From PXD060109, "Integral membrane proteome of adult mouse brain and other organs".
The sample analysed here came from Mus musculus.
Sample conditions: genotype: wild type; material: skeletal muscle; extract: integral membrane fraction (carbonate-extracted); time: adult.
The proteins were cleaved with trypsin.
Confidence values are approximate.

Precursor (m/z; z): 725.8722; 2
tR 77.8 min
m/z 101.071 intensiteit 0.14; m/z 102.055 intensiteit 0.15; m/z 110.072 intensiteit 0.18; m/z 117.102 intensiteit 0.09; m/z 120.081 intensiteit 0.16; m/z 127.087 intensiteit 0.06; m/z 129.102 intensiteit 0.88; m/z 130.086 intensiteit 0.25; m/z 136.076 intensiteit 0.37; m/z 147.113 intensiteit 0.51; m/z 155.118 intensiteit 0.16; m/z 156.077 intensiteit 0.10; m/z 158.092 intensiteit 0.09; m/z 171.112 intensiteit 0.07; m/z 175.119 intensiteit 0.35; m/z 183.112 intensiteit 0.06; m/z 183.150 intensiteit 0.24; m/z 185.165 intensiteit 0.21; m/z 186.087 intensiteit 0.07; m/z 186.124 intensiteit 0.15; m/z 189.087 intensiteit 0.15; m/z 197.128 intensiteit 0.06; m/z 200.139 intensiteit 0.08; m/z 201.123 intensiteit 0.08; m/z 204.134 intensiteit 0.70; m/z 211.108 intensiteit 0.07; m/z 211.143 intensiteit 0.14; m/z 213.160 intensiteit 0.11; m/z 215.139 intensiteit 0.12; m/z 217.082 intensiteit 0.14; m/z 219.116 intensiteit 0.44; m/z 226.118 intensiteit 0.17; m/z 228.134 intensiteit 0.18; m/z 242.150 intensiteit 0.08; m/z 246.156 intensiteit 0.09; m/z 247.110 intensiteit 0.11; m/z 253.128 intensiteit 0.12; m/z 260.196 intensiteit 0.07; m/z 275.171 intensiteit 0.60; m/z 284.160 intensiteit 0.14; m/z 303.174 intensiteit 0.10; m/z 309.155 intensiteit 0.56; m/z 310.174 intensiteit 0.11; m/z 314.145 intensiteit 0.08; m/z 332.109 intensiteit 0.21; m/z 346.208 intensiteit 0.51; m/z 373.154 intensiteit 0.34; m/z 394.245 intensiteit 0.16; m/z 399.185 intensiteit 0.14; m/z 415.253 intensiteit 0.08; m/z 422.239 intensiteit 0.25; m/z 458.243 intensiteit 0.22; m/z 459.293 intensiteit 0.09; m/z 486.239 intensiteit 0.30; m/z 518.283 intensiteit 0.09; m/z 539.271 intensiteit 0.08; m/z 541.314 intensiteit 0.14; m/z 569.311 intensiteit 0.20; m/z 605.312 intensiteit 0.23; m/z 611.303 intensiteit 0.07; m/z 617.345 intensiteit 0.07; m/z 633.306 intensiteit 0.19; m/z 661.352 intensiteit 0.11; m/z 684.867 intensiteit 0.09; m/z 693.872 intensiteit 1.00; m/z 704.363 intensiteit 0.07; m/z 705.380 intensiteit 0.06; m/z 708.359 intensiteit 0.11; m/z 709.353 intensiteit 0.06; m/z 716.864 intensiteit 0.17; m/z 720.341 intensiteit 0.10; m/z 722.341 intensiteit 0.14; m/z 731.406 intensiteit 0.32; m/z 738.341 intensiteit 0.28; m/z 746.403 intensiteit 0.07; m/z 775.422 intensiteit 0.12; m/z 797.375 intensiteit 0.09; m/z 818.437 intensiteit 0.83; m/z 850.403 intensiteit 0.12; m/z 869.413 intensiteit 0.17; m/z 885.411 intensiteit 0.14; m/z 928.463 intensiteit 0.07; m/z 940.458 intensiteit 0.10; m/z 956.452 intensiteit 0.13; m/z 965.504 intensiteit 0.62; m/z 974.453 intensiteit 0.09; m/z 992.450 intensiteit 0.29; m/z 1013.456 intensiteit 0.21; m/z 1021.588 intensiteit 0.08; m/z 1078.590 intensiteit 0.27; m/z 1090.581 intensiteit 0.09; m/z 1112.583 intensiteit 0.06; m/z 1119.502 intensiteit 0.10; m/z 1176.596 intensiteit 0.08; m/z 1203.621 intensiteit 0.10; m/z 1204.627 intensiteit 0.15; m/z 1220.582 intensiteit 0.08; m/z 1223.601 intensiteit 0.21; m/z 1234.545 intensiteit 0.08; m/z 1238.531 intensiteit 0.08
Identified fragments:
* 147.11 = y1
* 204.13 = y2
* 275.17 = y3
* 346.21 = y4
* 459.29 = y5
* 731.41 = y8
* 818.44 = y9
* 965.50 = y10
* 1078.59 = y11
* 226.12 = b2
* 373.15 = b3
* 486.24 = b4
* 633.31 = b5
* 720.34 = b6
* 992.45 = b9
* 129.10 = y1-H2O
* 130.09 = y1-NH3
* 186.12 = y2-H2O
* 309.16 = b3-CH4SO
* 422.24 = b4-CH4SO
* 569.31 = b5-CH4SO
* 458.24 = a4
* 605.31 = a5
* 693.87 = prec-CH4SO 2+
* 716.86 = prec-H2O 2+
* 120.08 = immonium F
Top hit: KN(-nh3)M(ox)LFSGTNIAAGK - 75%; another sequence or form - 25%